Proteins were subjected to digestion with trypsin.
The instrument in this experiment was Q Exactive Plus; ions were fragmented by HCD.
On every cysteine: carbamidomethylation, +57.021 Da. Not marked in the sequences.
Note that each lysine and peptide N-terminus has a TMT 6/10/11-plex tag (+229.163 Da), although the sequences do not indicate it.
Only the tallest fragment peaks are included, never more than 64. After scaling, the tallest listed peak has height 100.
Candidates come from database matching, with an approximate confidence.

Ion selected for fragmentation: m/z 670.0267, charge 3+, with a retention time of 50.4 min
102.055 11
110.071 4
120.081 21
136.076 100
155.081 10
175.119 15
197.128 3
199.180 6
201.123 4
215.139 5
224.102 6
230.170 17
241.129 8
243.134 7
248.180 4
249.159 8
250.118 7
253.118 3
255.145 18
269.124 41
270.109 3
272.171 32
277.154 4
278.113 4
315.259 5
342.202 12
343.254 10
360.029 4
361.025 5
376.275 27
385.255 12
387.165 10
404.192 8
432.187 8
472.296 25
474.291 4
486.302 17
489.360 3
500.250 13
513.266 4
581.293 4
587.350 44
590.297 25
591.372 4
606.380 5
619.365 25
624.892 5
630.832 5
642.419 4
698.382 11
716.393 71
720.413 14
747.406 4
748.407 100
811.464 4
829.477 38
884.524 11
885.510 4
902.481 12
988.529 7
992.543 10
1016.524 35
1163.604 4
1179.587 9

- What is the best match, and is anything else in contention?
  IEFEPGNYLETTLPR, confident

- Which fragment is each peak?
  b(4) = 748.407 | imm(Y) = 136.076 | y(6) = 716.393 | y(5) = 587.350 | PGN internal = 269.124 | y(7) = 829.477 | b(7) = 1016.524 | y(2) = 272.171 | b(2) = 472.296 | b(3) = 619.365 | imm(F) = 120.081 | y(2)-17 = 255.145 | y(4) = 486.302 | tag ion = 230.170 | y(1) = 175.119 | a(4) = 720.413 | y(3) = 385.255 | b(6) = 902.481 | y(6)-18 = 698.382 | imm(E) = 102.055 | b(1) = 343.254 | y(8) = 992.543 | PG internal = 155.081 | b(8) = 1179.587 | YL-28 internal = 249.159 | PGNY internal = 432.187 | LE internal = 243.134 | NY-28 internal = 250.118 | a(7) = 988.529 | a(1) = 315.259 | y(11)^2+ = 630.832 | TL internal = 215.139 | y(10) = 1163.604 | YL internal = 277.154 | a(3) = 591.372 | NY internal = 278.113 | y(7)-18 = 811.464 | TL-18 internal = 197.128

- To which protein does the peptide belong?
  SAM-dependent methyltransferase (DQK91_11540, A0A6P1ZI15), residues 209 to 223 (other genes whose proteins hold it: 1).

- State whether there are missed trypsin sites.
  None.